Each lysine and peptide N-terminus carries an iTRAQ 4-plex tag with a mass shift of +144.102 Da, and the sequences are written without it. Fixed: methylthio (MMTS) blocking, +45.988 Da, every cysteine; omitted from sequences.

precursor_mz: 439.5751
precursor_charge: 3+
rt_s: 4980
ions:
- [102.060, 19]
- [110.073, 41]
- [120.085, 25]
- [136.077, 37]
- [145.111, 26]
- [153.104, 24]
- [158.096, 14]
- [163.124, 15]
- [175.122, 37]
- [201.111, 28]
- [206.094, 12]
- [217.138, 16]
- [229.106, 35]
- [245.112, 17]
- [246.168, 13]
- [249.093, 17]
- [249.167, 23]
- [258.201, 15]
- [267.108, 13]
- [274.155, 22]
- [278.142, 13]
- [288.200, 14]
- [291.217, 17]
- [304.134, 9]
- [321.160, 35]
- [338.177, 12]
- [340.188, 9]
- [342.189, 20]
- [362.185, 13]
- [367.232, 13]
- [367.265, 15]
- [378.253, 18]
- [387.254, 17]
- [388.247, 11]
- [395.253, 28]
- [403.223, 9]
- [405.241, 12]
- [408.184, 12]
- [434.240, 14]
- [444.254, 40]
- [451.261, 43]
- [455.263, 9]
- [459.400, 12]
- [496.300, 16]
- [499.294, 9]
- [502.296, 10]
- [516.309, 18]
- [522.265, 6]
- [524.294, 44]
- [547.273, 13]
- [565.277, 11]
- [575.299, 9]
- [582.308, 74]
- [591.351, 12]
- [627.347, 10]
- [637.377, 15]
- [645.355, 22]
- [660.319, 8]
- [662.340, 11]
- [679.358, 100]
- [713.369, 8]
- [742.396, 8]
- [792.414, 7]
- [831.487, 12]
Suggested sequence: ELGMPEEVIR
Reliability: fairly confident
Lower-ranked matches: -
PTMs: only the fixed ones | Elemental formula: C54[13C]3H97N14[15N]O18S | Matched intensity: 15% | Backbone bonds with an ion: 7 of 9 | Source protein: GMP synthase [glutamine-hydrolyzing] (guaA, A0A2W1KGP0) | Residues whose order the peaks leave open: L2-G3, E7-V8
Labelled peaks: 175.122 = y1, 274.155 = b1, 288.200 = y2, 444.254 = b3, 499.294 = y4-NH3, 516.309 = y4, 575.299 = b4, 627.347 = y5-H2O, 645.355 = y5, 742.396 = y6
Probable second peptide in the scan: IHELPMLYR/3 at m/z 439.25, with 395.253 = b2, 451.261 = y3, 524.294 = b3, 582.308 = y4, 637.377 = b4, 679.358 = y5

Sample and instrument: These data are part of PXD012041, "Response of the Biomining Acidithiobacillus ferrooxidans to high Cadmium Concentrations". The origin of the sample is Acidithiobacillus ferrooxidans ATCC 53993. Sample conditions: strain: ATCC 53993; material: cells; itraq mix: control (114), adapted to 100 mM CdSO4 (115), 60 min shock in 75 mM CdSO4 (116). Enzyme: trypsin. Spectrometer: TripleTOF 5600.